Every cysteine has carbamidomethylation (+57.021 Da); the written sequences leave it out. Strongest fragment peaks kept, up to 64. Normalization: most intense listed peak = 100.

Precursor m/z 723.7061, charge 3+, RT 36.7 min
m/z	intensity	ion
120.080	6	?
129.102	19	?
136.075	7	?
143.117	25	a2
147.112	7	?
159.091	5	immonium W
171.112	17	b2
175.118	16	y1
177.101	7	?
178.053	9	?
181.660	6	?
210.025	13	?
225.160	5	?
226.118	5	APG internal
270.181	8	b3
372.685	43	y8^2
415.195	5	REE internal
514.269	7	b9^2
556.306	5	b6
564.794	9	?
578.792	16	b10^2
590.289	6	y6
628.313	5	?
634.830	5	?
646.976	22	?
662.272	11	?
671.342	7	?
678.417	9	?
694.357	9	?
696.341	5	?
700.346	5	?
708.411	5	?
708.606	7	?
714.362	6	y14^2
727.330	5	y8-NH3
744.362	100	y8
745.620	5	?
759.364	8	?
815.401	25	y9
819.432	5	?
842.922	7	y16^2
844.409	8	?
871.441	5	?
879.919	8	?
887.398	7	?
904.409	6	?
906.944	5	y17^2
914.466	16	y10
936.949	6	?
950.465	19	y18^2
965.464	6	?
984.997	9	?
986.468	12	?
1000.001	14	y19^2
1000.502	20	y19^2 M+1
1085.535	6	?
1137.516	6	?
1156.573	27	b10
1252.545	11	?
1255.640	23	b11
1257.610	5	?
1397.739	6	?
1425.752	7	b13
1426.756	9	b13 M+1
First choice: AVVSQAWREEVVAPGGAGTER
Certainty: confident
Modifications: none | Molecular formula: C93H149N29O31 | Monoisotopic mass: 2168.0974 Da | Mass error: -0.4 ppm | Explained intensity: 60% | Bond coverage: 13 of 20 | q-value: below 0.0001 | Observed mass: 2168.096 Da | Stretches of unproven order: A1-V2, R8-E9, P14-G15, G16-E20

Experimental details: Species of origin: Mus musculus. Peptides were produced with trypsin as the protease. The instrument in this experiment was Orbitrap Eclipse; ions were fragmented by HCD.